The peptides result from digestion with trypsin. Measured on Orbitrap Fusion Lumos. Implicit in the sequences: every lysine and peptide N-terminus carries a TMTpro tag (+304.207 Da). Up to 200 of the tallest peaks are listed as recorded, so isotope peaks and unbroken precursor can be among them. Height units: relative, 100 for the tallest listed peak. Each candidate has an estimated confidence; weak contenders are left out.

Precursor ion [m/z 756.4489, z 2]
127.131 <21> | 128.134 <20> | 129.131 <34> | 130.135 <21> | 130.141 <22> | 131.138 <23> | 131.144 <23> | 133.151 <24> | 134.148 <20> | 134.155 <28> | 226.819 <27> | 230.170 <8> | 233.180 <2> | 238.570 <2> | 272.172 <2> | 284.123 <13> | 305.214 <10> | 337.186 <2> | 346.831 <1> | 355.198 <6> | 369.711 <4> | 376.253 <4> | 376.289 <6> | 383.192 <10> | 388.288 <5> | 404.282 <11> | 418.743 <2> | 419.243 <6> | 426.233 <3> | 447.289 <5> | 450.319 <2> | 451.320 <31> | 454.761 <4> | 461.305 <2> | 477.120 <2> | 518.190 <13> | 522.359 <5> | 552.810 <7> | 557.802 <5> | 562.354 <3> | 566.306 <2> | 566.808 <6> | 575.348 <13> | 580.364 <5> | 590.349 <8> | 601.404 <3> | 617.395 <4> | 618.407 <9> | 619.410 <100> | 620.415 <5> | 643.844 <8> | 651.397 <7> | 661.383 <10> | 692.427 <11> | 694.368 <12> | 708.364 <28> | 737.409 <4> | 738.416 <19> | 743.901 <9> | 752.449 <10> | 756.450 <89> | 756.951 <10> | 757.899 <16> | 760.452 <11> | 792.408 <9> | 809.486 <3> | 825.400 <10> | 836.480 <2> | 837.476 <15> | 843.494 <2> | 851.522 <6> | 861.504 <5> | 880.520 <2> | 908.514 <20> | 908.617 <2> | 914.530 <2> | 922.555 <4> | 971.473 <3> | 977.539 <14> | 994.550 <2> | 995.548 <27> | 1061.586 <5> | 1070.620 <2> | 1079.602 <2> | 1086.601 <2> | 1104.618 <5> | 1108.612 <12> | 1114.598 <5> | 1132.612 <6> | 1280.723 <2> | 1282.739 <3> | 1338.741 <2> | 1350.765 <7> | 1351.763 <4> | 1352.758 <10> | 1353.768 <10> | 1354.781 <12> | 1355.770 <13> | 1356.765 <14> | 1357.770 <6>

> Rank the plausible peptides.
#1 VGEAVTAEK - 0.99

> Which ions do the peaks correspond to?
[(756.45, "parent^2"), (129.13, "tag reporter"), (451.32, "y1"), (134.16, "tag reporter"), (133.15, "tag reporter"), (131.14, "tag reporter"), (131.14, "tag reporter"), (130.14, "tag reporter"), (130.14, "tag reporter"), (127.13, "tag reporter"), (128.13, "tag reporter"), (134.15, "tag reporter"), (1108.61, "y8"), (760.45, "b5"), (404.28, "b1"), (752.45, "y4"), (661.38, "b4"), (756.95, "parent^2 13C"), (305.21, "tag ion"), (590.35, "b3"), (651.40, "y3"), (376.29, "a1"), (851.52, "y5"), (580.36, "y2"), (861.50, "b6"), (1061.59, "b8"), (922.56, "y6"), (562.35, "a3"), (914.53, "b7-H2O"), (843.49, "b6-H2O"), (461.31, "b2")]